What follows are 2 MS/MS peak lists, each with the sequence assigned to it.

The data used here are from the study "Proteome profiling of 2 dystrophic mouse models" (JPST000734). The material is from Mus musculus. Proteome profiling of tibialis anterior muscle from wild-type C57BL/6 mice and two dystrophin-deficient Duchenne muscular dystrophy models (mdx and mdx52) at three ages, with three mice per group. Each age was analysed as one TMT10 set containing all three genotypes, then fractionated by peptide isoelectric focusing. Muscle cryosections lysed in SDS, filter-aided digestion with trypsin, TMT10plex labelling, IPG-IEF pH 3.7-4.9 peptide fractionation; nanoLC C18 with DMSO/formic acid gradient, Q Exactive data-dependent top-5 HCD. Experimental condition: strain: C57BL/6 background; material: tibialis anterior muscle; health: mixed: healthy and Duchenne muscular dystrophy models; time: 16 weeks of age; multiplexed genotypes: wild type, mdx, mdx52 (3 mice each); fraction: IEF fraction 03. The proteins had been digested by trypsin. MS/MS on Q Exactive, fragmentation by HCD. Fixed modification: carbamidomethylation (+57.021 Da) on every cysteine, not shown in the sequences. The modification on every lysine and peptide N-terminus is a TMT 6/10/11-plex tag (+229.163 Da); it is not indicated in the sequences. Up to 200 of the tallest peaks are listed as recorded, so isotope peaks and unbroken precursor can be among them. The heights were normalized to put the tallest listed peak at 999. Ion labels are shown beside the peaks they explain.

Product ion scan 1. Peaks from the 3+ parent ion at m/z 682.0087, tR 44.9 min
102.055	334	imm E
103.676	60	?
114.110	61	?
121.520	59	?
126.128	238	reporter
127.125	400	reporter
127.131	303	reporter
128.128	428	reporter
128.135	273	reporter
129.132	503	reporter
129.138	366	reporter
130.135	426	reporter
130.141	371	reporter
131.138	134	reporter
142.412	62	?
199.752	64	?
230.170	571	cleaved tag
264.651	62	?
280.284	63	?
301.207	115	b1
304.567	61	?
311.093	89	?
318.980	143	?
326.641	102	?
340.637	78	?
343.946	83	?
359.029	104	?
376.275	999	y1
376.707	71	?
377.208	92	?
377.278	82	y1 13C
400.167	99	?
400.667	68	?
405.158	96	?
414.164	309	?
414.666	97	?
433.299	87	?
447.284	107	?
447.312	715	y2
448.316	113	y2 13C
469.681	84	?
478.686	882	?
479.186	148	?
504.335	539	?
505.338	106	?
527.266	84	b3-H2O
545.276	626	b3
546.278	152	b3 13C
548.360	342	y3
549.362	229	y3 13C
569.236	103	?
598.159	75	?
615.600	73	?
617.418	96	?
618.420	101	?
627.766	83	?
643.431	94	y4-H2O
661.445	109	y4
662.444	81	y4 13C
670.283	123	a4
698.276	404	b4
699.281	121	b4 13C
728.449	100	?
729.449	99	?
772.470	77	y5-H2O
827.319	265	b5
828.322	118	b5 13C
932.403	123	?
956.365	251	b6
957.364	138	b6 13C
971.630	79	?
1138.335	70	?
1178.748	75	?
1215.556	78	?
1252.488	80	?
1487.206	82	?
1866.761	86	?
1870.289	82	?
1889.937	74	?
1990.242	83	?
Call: AEDEEEINAELTAK, carrying an aluminium ion in place of three protons (+23.958 Da) at an undetermined site 90%

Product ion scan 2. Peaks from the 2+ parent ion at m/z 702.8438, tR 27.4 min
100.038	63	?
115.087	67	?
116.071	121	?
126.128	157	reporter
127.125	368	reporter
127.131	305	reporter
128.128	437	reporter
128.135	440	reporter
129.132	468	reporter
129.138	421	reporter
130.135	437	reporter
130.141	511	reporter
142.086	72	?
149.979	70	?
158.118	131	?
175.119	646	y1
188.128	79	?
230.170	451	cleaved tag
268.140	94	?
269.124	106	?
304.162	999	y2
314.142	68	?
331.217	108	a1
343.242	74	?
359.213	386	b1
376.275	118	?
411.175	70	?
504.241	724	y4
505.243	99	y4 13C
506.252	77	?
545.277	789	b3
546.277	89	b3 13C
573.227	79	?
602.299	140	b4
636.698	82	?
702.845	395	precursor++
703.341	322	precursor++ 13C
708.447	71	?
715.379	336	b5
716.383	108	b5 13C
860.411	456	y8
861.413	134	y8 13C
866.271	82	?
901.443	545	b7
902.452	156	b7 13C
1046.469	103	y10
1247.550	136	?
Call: EADGLADAEER 99%
Calculated monoisotopic mass: 1403.6731 Da
Bonds covered: 7 of 10
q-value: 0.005
Protein: Myosin-4 (Myh4, Q5SX39)
Cleavage: one end was not made by the enzyme
Residues the ladder does not order: A2-D3, A6-D7, A8-E9